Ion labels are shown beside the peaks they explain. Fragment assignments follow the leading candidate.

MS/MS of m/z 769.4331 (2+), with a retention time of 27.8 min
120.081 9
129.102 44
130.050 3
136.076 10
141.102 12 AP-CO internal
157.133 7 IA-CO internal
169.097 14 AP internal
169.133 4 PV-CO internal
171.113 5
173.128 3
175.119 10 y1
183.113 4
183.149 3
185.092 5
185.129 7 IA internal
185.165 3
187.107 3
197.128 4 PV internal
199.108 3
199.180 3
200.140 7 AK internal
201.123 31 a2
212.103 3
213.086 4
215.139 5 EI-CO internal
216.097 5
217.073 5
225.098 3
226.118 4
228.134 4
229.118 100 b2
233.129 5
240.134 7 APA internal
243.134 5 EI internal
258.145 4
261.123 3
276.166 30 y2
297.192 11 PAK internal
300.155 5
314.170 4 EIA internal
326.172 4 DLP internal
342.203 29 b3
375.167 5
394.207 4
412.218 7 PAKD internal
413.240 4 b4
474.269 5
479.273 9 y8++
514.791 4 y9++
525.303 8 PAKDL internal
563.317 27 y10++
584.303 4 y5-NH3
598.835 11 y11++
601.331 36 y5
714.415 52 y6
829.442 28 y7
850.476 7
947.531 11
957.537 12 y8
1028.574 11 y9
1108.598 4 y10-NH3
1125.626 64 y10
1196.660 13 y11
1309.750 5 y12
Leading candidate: VEIAPAKDLPVETR
Chance of being right: 50%
Alternative assignments: VELAPAKDLPVETR (prob. 50%)
The sequence fits with Ile and with Leu.
Neutral mass: 1536.852 Da

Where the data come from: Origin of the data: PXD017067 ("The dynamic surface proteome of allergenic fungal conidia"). Conditions of this sample: organism: Alternaria alternata; material: resting conidia. The sample was digested using trypsin. For these measurements the instrument was Q Exactive.